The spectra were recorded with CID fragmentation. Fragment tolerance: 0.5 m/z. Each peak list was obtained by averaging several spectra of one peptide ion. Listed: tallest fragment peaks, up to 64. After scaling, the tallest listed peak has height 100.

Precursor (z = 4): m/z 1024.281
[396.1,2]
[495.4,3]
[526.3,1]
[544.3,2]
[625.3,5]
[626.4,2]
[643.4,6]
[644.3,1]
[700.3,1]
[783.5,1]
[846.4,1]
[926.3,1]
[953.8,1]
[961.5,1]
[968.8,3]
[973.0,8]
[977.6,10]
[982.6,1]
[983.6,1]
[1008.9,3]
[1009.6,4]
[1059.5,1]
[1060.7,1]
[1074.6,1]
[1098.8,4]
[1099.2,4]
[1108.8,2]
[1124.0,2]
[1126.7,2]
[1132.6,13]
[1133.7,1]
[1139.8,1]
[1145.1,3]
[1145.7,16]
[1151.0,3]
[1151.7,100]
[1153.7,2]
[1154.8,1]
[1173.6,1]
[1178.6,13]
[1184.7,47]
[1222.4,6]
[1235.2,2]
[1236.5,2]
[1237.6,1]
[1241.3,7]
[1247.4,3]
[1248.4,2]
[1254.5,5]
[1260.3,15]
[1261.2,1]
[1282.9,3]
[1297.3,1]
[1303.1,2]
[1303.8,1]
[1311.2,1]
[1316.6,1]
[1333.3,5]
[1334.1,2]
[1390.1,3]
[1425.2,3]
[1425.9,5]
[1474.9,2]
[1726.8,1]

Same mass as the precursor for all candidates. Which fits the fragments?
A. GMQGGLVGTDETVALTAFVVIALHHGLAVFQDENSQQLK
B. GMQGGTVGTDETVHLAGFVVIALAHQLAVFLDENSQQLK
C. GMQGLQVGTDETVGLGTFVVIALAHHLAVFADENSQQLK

Answer: A

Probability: 99%
Fragment ions: y32^3+ (1151.7); y33^3+ (1184.7); y32-H2O^3+ or y32-NH3^3+ (1145.7); y31^3+ (1132.6); y33-H2O^3+ (1178.6); y27-H2O^3+ (977.6); y35^3+ (1241.3); b7 (643.4); y24^2+ (1333.3); b7-H2O (625.3); y30^3+ (1098.8); y26^2+ (1425.2); y23^2+ (1282.9); y25^2+ (1390.1); y22^2+ (1247.4); y10 (1236.5); y27^2+ (1474.9); b6 (544.3); b7-H2O isotope (626.4); b7 isotope (644.3); y10 isotope (1237.6)